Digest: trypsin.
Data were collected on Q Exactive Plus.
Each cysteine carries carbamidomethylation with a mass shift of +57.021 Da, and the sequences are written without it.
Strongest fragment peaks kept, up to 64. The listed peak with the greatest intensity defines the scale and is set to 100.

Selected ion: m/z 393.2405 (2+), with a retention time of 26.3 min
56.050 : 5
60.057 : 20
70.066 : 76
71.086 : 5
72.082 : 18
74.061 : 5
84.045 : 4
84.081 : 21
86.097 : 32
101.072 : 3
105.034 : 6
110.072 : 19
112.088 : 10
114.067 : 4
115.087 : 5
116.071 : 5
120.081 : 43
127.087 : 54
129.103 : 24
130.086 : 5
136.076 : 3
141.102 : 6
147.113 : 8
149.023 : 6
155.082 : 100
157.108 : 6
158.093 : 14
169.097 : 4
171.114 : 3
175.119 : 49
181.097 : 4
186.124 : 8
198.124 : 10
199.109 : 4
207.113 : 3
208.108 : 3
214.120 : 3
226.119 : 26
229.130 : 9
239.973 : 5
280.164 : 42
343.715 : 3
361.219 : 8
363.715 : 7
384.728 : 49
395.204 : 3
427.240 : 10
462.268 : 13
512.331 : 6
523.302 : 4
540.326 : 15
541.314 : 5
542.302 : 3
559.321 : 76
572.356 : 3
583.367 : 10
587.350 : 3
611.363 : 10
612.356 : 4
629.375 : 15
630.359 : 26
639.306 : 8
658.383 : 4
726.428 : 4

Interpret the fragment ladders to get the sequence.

The precursor m/z of 393.2405 at charge 2+ translates to a neutral mass of 784.466 Da.

From the C-terminus, the y series, with water plus one proton (19.018) as its origin:
y1 175.119: +156.101 = R
y(n) 572.356: +397.237 = a stretch of undetermined residues
y(n) 629.375: +57.019 = G
Delta mass, final y ion to intact peptide (MH+): 156.10 = R

b series from the N-terminal end, starting value H+ (1.007):
b(n) 427.240: +426.233 = a stretch of undetermined residues
b(n) 540.326: +113.086 = L/I
b(n) 611.363: +71.037 = A
Subtract the last b ion from the whole peptide (MH+, less water): 156.10 = R

The complement of y 572.356 lies 213.12 from b 427.240: a gap, perhaps G + R, or N + V

These singly charged ions give only part of the sequence: RG<gap 213.12>LAR. L = Leu or Ile.

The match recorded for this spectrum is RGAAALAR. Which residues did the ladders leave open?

- AAA: calculated 213.111, observed 213.12
Whole peptide: calculated 784.467 Da, measured 784.466.

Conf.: 0.99
Interpreted peaks: 175.119 (y1) | 572.356 (y6) | 629.375 (y7) | 427.240 (b5) | 540.326 (b6) | 611.363 (b7) | 157.108 (y1-18) | 158.093 (y1-17) | 229.130 (y2-17) | 523.302 (b6-17) | 512.331 (a6) | 583.367 (a7) | 384.728 (precursor-17^2+) | 214.120 (int(AAA)) | 86.097 (imm L/I) | 112.088 (imm R-17)
Another precursor seems to contribute: GPAPTVSR (2+, m/z 392.72): 155.082 (b2) | 226.119 (b3) | 361.219 (y3) | 462.268 (y4) | 559.321 (y5) | 630.359 (y6)